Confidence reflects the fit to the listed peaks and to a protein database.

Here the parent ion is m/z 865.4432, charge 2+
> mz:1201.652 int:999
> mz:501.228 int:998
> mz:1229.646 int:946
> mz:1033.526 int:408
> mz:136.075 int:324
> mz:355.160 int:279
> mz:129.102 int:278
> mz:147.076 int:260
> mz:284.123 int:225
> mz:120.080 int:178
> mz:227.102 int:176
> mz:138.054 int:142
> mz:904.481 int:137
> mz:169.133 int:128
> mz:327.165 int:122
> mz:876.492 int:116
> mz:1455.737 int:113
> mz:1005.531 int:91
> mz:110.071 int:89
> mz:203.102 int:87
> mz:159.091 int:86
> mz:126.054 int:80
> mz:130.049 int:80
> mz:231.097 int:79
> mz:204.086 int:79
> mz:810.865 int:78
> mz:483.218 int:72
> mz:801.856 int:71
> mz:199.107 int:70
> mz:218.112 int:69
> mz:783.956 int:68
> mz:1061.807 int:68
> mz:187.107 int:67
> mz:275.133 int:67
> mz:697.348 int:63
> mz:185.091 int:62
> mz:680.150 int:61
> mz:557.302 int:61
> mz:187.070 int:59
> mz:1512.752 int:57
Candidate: RLTGEFTVEPVPEGAQ [90%]
PTMs: none; Calculated mass: 1728.8683 Da; Explained intensity: 74%; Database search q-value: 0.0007; Protein match: Basement membrane-specific heparan sulfate proteoglycan core protein (HSPG2, P98160); Precursor neutral mass: 1728.872 Da; Order not shown by the fragments: R1-E5, F6-V8, P10-V11, P12-E13
Annotated peaks:
- 147.08: y1
- 218.11: y2
- 275.13: y3
- 501.23: y5
- 697.35: y7
- 557.30: b5
- 904.48: b8
- 1033.53: b9
- 1229.65: b11
- 1455.74: b13
- 1512.75: b14
- 130.05: y1-NH3
- 483.22: y5-H2O
- 876.49: a8
- 1005.53: a9
- 1201.65: a11
- 187.07: internal-GE
- 199.11: internal-EP-CO
- 227.10: internal-EP
- 284.12: internal-PEG
- 355.16: internal-PEGA
- 120.08: imm. F

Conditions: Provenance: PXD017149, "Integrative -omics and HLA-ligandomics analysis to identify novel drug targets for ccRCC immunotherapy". Origin (species): Homo sapiens. Recorded for this sample: material: tumor tissue; clinical group: clear cell renal cell carcinoma; extract: HLA class II peptides (Tü39 and L243 immunoprecipitation). Digestion protocol: none (no protease). MS/MS on LTQ Orbitrap, fragmentation by HCD.